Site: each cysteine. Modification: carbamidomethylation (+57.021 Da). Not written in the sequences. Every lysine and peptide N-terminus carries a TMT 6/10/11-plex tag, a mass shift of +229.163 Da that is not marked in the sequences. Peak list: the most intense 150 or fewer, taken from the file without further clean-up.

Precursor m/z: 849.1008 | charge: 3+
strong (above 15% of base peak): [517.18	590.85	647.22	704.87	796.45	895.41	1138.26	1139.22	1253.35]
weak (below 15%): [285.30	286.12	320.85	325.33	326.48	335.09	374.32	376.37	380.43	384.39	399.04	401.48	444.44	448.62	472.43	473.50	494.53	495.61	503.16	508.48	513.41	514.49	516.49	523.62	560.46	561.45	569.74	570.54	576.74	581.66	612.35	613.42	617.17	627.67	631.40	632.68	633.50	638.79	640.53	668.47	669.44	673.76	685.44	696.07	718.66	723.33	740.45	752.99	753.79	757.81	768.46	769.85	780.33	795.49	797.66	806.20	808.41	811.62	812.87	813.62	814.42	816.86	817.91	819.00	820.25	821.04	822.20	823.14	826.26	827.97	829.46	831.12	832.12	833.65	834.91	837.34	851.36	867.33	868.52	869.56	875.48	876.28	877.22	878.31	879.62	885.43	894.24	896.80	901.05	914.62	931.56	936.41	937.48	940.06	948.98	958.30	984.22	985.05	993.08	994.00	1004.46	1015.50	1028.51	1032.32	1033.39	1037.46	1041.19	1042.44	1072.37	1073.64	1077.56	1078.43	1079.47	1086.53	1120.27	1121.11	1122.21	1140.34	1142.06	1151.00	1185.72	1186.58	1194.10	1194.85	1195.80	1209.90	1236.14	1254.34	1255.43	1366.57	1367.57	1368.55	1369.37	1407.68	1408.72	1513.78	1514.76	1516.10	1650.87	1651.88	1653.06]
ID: GNAPVQVHFLDPYCSASVAGAR - secure
Elemental formula: C109[13C]4H174N31[15N]O33S
Monoisotopic mass: 2544.2746 Da
Intensity explained: 64%
Cleavages seen: 10 of 21
Species: Homo sapiens
Residues the ladder does not order: G1-A3, P4-V5, P12-Y13, C14-A19, G20-R22
Ions assigned: b11^2+ 704.87, y11 1138.26, b8^2+ 517.18, y11 M+1 1139.22, b7 895.41, b6 796.45, b10^2+ 647.22, y12 1253.35, y12 M+1 1254.34, y13 1366.57, y15^2+ 826.26, y13 M+1 1367.57, b3 472.43, y14 M+1 1514.76, y14 1513.78, b5 668.47, y9 878.31, b19^2+ 1122.21, b18-H2O^2+ 1077.56, y11^2+ 569.74, b8 1032.32, b11 1407.68, b3 M+1 473.50, b11 M+1 1408.72, b5 M+1 669.44, b8 M+1 1033.39

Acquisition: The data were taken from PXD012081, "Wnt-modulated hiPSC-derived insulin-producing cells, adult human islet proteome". In terms of species, the sample is from Homo sapiens. Protein cleavage by trypsin. Recorded with CID fragmentation (instrument: Orbitrap Fusion). Fragment m/z values are accurate only to about 0.5.